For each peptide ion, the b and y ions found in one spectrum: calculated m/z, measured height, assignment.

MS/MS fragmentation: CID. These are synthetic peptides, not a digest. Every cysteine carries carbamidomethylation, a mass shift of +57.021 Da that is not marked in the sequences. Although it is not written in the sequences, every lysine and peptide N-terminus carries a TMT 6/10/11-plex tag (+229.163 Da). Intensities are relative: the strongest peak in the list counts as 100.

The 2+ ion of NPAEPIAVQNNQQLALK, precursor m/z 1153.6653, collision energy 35
344.2131	13.00 = b_1+
376.2757	15.00 = y_1+
441.2659	7.00 = b_2+
489.3598	15.00 = y_2+
512.3030	15.00 = b_3+
560.3969	20.00 = y_3+
579.3456	3.00 = y_8++
641.3456	85.99 = b_4+
673.4810	12.00 = y_4+
738.3984	8.00 = b_5+
801.5396	7.00 = y_5+
833.4961	7.00 = y_13++
851.4824	25.00 = b_6+
922.5195	27.00 = b_7+
929.5981	9.00 = y_6+
982.0623	36.01 = y_16++
1021.5880	33.01 = b_8+
1043.6411	9.00 = y_7+
1157.6840	4.00 = y_8+
1263.6895	6.00 = b_10+
1285.7426	37.99 = y_9+
1377.7324	4.00 = b_11+
1384.8110	23.00 = y_10+
1455.8481	32.01 = y_11+
1505.7910	6.00 = b_12+
1568.9321	2.00 = y_12+
1633.8496	7.00 = b_13+
1665.9849	100.00 = y_13+
1746.9336	14.00 = b_14+
1795.0275	14.00 = y_14+
1817.9707	10.00 = b_15+
1866.0646	3.00 = y_15+
1931.0548	15.00 = b_16+
1963.1174	22.00 = y_16+

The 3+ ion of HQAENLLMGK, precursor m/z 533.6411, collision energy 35
282.6725	3.00 = y_3++
339.2145	3.00 = y_4++
348.1873	1.00 = b_4++
376.2757	6.00 = y_1+
405.2088	10.00 = b_5++
433.2972	54.00 = y_2+
452.7780	1.00 = y_6++
461.7508	100.00 = b_6++
518.2928	79.98 = b_7++
564.3377	58.98 = y_3+
566.3248	4.00 = b_3+
583.8131	32.01 = b_8++
612.3239	10.00 = b_9++
677.4218	15.00 = y_4+
922.4944	3.00 = b_6+
1035.5785	2.00 = b_7+

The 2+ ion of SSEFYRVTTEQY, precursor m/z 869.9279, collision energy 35
310.1397	1.00 = y_2+
317.2022	4.00 = b_1+
404.2343	5.00 = b_2+
500.2585	10.00 = b_6++
533.2769	18.99 = b_3+
549.7927	2.00 = b_7++
600.3165	5.00 = b_8++
650.8404	7.00 = b_9++
680.3453	14.00 = b_4+
715.3617	54.00 = b_10++
740.3461	1.00 = y_6+
779.3910	100.00 = b_11++
843.4086	11.00 = b_5+
896.4472	7.00 = y_7+
999.5097	5.00 = b_6+
1059.5105	7.00 = y_8+
1098.5781	4.00 = b_7+
1199.6259	5.00 = b_8+
1206.5790	22.00 = y_9+
1300.6735	4.00 = b_9+
1335.6216	5.00 = y_10+
1422.6536	15.00 = y_11+
1429.7161	7.00 = b_10+

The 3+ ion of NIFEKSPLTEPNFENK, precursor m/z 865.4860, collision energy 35
344.2131	5.00 = b_1+
376.2757	13.00 = y_1+
457.2972	7.00 = b_2+
489.2663	11.00 = y_6++
490.3187	13.00 = y_2+
545.8367	14.00 = b_5++
553.7876	3.00 = y_7++
589.3527	9.00 = b_6++
604.3656	5.00 = b_3+
619.3613	12.00 = y_3+
660.8535	2.00 = y_9++
694.4211	11.00 = b_8++
709.3799	4.00 = y_10++
733.4082	13.00 = b_4+
744.9449	10.00 = b_9++
752.8959	2.00 = y_11++
766.4297	12.00 = y_4+
809.4662	100.00 = b_10++
857.9926	9.00 = b_11++
880.4726	4.00 = y_5+
915.0141	8.00 = b_12++
931.5248	11.00 = y_12++
977.5254	50.00 = y_6+
988.5483	8.00 = b_13++
996.0461	2.00 = y_13++
1053.0696	3.00 = b_14++
1069.5803	11.00 = y_14++
1090.6661	7.00 = b_5+
1106.5680	7.00 = y_7+
1110.0911	8.00 = b_15++
1177.6981	5.00 = b_6+
1207.6156	8.00 = y_8+
1274.7509	1.00 = b_7+
1387.8350	3.00 = b_8+
1417.7524	5.00 = y_10+
1488.8827	2.00 = b_9+
1504.7845	1.00 = y_11+
1617.9252	4.00 = b_10+

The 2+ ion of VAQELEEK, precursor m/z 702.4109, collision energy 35
329.2386	62.99 = b_1+
376.2757	56.98 = y_1+
400.2757	38.99 = b_2+
505.3183	68.02 = y_2+
528.3343	38.99 = b_3+
634.3609	43.99 = y_3+
657.3769	74.02 = b_4+
747.4450	71.00 = y_4+
770.4610	32.01 = b_5+
876.4876	36.01 = y_5+
899.5035	60.01 = b_6+
1004.5461	29.00 = y_6+
1028.5461	39.99 = b_7+
1075.5833	100.00 = y_7+

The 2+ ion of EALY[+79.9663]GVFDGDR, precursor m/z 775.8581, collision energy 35
290.1459	2.00 = y_2+
347.1674	71.00 = y_3+
359.2128	25.00 = b_1+
430.2499	17.00 = b_2+
462.1943	13.00 = y_4+
543.3340	18.01 = b_3+
561.2368	20.00 = y_9++
596.7554	2.00 = y_10++
609.2627	13.00 = y_5+
708.3311	5.00 = y_6+
765.3526	7.00 = y_7+
786.3636	10.00 = b_4+
843.3851	9.00 = b_5+
942.4535	30.00 = b_6+
1008.3823	8.00 = y_8+
1089.5220	20.00 = b_7+
1121.4663	16.00 = y_9+
1192.5034	26.00 = y_10+
1204.5488	100.00 = b_8+
1261.5703	3.00 = b_9+
1376.5973	30.00 = b_10+

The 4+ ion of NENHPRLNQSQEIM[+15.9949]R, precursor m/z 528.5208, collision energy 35
175.1190	6.00 = y_1+
218.1228	2.00 = y_3++
322.1544	6.00 = y_2+
326.5087	2.00 = b_6+++
344.2131	2.00 = b_1+
346.6734	2.00 = y_5++
362.6824	32.01 = b_4++
364.2033	2.00 = b_7+++
390.1895	3.00 = y_6++
402.2177	6.00 = b_8+++
430.8910	4.00 = y_10+++
444.9039	66.02 = b_9+++
463.2419	10.00 = y_11+++
473.2557	21.00 = b_2+
473.9145	100.00 = b_10+++
489.2594	2.00 = b_6++
508.9282	60.99 = y_12+++
511.2402	50.00 = y_8++
516.6007	26.00 = b_11+++
545.8014	3.00 = b_7++
546.9425	39.99 = y_13+++
559.6149	52.00 = b_12+++
564.2810	47.00 = y_4+
587.2986	28.00 = b_3+
597.3096	4.00 = b_13+++
602.8229	24.00 = b_8++
645.8328	4.00 = y_10++
646.3214	6.00 = b_14+++
666.8522	52.98 = b_9++
692.3396	38.99 = y_5+
694.3592	95.02 = y_11++
710.3682	23.00 = b_10++
724.3575	5.00 = b_4+
762.8886	3.00 = y_12++
774.3975	13.00 = b_11++
779.3716	12.00 = y_6+
838.9188	10.00 = b_12++
884.4314	1.00 = y_14++

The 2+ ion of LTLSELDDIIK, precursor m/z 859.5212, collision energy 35
343.2543	18.01 = b_1+
376.2757	52.00 = y_1+
416.7525	2.00 = y_5++
444.3019	24.00 = b_2+
489.3598	34.01 = y_2+
557.3860	24.00 = b_3+
602.4438	97.02 = y_3+
644.4180	18.99 = b_4+
717.4708	79.98 = y_4+
773.4606	39.99 = b_5+
832.4977	25.00 = y_5+
886.5447	17.00 = b_6+
945.5818	28.00 = y_6+
1001.5717	79.98 = b_7+
1074.6244	13.00 = y_7+
1116.5986	100.00 = b_8+
1161.6565	37.99 = y_8+
1229.6826	32.01 = b_9+
1274.7405	18.01 = y_9+
1342.7667	36.01 = b_10+
1375.7882	39.99 = y_10+

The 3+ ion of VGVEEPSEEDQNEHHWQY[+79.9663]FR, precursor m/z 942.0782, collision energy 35
322.1874	4.00 = y_2+
329.2386	6.00 = b_1+
386.2601	6.00 = b_2+
485.3285	17.00 = b_3+
508.7105	12.00 = y_6++
565.2170	18.99 = y_3+
577.2400	26.00 = y_7++
614.3711	29.00 = b_4+
641.7613	4.00 = y_8++
693.2756	14.00 = y_4+
698.7828	9.00 = y_9++
743.4137	79.98 = b_5+
762.8121	13.00 = y_10++
820.3255	20.00 = y_11++
840.4664	8.00 = b_6+
879.3549	100.00 = y_5+
884.8468	12.00 = y_12++
904.9105	62.99 = b_14++
927.4985	15.00 = b_7+
949.3681	2.00 = y_13++
973.4399	43.99 = b_15++
992.8842	23.00 = y_14++
1016.4138	68.99 = y_6+
1041.4105	41.99 = y_15++
1056.5410	30.00 = b_8+
1066.4796	23.00 = b_16++
1105.9318	1.00 = y_16++
1130.5088	25.00 = b_17++
1153.4728	16.00 = y_7+
1170.4531	3.00 = y_17++
1185.5836	25.00 = b_9+
1219.9873	3.00 = y_18++
1248.4980	18.01 = y_19++
1252.0237	6.00 = b_18++
1282.5154	8.00 = y_8+
1300.6106	66.02 = b_10+
1325.5579	31.01 = b_19++
1396.5582	3.00 = y_9+
1428.6692	13.00 = b_11+
1524.6168	2.00 = y_10+
1542.7122	10.00 = b_12+
1671.7548	21.00 = b_13+
1808.8136	6.00 = b_14+